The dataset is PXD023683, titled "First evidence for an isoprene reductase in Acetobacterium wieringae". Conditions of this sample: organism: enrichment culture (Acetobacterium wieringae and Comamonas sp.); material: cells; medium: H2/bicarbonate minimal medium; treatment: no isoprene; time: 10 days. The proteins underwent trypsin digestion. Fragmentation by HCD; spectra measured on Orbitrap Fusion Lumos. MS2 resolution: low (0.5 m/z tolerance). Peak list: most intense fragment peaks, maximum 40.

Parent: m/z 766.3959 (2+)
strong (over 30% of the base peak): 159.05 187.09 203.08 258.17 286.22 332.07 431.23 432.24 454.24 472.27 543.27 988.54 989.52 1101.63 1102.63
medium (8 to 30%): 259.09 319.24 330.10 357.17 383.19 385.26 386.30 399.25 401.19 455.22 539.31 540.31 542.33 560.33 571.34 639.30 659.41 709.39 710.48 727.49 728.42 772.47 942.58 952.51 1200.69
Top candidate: SDEVLSELVQLGDK
Assignment confidence: almost certain, 99%
Other contenders: nothing close
Calculated mass: 1530.7777 Da | Precursor error: -0.3 ppm | Share of listed intensity explained: 49% | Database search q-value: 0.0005 | Precursor neutral mass: 1530.777 Da
Ion assignments:
y3 319.24
y5 560.33
y6 659.41
y7 772.47
y9 988.54
y10 1101.63
y11 1200.69
b2 203.08
b3 332.07
b4 431.23
y5-NH3 543.27
y5-H2O or y10-H2O++ 542.33
y9 iso1 989.52
y10 iso1 1102.63